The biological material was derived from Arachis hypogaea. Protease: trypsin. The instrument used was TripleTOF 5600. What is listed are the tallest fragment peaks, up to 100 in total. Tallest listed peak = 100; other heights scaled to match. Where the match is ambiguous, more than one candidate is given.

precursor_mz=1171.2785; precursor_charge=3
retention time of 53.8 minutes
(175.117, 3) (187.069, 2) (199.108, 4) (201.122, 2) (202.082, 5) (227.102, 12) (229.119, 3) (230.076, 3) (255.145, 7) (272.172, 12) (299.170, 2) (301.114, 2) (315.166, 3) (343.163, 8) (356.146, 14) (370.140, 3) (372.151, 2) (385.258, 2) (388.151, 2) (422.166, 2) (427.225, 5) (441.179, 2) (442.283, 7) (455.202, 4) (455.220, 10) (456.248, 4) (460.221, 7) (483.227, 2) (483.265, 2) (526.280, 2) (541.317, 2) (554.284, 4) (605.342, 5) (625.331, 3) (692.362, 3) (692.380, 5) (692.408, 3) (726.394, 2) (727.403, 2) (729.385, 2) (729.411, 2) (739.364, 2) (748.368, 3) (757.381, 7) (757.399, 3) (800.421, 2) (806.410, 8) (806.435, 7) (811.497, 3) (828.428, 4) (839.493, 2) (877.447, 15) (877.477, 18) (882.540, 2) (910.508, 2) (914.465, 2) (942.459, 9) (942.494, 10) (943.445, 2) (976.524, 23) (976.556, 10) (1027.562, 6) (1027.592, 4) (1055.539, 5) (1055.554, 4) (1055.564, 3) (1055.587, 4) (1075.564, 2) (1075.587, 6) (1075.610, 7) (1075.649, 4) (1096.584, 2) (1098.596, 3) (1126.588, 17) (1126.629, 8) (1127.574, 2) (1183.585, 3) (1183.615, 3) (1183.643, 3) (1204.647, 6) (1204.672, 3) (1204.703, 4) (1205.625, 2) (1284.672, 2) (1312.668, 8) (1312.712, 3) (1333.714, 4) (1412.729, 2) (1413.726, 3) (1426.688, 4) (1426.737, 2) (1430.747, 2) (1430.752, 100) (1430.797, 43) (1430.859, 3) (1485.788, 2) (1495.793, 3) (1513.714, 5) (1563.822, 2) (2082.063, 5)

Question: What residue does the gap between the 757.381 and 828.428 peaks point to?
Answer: A gap of 71.047 fits alanine (A), residue mass 71.037.

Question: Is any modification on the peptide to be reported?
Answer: Nope.

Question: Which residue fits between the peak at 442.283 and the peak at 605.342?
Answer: The separation is 163.059, consistent with tyrosine (Y) at residue mass 163.063.

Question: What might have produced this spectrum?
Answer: TDSRPSIANLAGENSIIDNLPEEVVANSYGLPR
Posterior probability: 0.99

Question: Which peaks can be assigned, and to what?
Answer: 175.117 y1, 255.145 y2-NH3, 272.172 y2, 299.170 int IAN, 301.114 int GEN, 315.166 int NSI, 343.163 int IDN, 356.146 int PEE, 372.151 int AGEN, 385.258 y3, 422.166 int NSYG, 442.283 y4, 456.248 int IIDN, 460.221 b4, 554.284 int PEEVV, 605.342 y5, 692.380 y6, 739.364 b7-H2O, 748.368 b15-H2O++, 757.381 b7, 806.410 y7, 828.428 b8, 877.447 y8, 942.459 b9, 976.524 y9, 1027.562 a10, 1055.554 b10, 1075.587 y10, 1098.596 a11, 1126.588 b11, 1183.615 b12, 1204.647 y11, 1312.668 b13, 1412.729 y13-H2O, 1413.726 y13-NH3, 1426.688 b14, 1430.747 y13, 1513.714 b15, 2082.063 b20

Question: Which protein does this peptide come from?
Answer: Arachin Ahy-2 (Q647H3), residues 478 to 510; number of other genes with the same peptide: 1.